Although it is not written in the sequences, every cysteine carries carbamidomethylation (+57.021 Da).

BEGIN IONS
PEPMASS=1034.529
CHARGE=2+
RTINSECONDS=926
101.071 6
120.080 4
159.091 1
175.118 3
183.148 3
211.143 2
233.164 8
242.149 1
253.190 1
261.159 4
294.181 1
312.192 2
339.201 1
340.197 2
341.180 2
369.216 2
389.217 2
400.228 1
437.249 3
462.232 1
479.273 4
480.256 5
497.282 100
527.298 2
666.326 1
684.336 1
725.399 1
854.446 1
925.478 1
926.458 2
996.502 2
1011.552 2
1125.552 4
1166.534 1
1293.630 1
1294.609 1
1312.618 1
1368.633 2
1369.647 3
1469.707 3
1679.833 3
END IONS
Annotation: y1 +R 175.118, y4 +PGA 400.228, y5 +P 497.282, y7 +LD 725.399, y8 +E 854.446, y9 +A 925.478, y10 +A 996.502, y11 +E 1125.552, y13 +GW 1368.633, y14 +T 1469.707, y16 +PL 1679.833, b2 +FL 261.159, b3 +Q 389.217, y5-NH3 480.256, y12-H2O 1293.630, y12-NH3 1294.609, a2 233.164, internal PL-CO 183.148, internal PL 211.143, internal LQ 242.149, internal PLT-H2O 294.181, internal PLT 312.192, internal LQP 339.201, internal PLTGWE 684.336, immonium Q 101.071, immonium F 120.080, immonium W 159.091, y13 isotope 1369.647
Candidate sequences: {"FLQPLTGWEAAELDPPGAR": 0.99}
Bond coverage: 12 of 18
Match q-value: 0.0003

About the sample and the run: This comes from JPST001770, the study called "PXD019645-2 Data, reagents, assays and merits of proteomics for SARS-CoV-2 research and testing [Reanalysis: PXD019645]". Protease: trypsin. The instrument in this experiment was Orbitrap Fusion Lumos.